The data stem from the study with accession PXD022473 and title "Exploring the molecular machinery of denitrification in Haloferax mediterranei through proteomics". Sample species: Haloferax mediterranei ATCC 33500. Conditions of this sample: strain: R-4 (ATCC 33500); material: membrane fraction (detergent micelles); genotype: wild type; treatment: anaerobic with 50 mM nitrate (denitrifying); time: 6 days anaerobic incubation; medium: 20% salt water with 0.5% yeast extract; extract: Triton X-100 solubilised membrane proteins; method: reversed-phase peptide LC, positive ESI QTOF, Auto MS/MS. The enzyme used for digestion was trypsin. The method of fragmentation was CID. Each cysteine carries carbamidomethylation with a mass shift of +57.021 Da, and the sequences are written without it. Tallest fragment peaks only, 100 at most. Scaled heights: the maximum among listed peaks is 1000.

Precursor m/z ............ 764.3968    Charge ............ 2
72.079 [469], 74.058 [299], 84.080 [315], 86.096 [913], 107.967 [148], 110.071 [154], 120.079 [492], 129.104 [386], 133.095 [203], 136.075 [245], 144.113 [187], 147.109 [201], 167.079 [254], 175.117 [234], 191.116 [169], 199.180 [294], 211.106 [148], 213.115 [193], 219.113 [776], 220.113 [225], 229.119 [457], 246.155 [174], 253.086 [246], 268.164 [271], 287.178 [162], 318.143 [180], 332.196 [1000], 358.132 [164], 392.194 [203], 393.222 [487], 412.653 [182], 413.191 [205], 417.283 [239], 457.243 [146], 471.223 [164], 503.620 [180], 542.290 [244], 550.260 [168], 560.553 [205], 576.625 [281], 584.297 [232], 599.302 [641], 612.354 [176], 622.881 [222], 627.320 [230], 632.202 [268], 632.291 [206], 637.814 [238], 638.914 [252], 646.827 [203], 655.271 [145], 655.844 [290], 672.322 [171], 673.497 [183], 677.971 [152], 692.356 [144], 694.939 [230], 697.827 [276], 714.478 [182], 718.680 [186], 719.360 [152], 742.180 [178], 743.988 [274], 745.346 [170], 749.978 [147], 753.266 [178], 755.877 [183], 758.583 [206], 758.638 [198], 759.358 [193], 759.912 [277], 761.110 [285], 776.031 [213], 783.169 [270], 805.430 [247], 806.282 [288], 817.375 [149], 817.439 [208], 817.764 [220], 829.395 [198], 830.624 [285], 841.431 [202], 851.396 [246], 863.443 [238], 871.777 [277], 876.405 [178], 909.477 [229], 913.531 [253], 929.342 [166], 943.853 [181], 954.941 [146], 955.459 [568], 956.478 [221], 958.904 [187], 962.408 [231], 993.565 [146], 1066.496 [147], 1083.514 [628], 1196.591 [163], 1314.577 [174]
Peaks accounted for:
y1	175.117
y2	246.155
y3	393.222
y5	627.320
y7	841.431
y8	955.459
y9	1083.514
y10	1196.591
b2	219.113
b3	332.196
y9-NH3	1066.496
y11-NH3^2	646.827
a2	191.116
precursor-NH3^2	755.877
int QND	358.132
imm V	72.079
imm L/I	86.096
imm F	120.079
imm Y	136.075
Shortlist:
1. FALIQNDVAYFAR - 90%
Chemical formula: C72H106N18O19 | Monoisotopic mass: 1526.7882 Da | Mass error: -6.0 ppm | Bond coverage: 9 of 12 | Protein's organism: Haloferax mediterranei | Observed mass: 1526.779 Da | Cleavage: one end was not made by the enzyme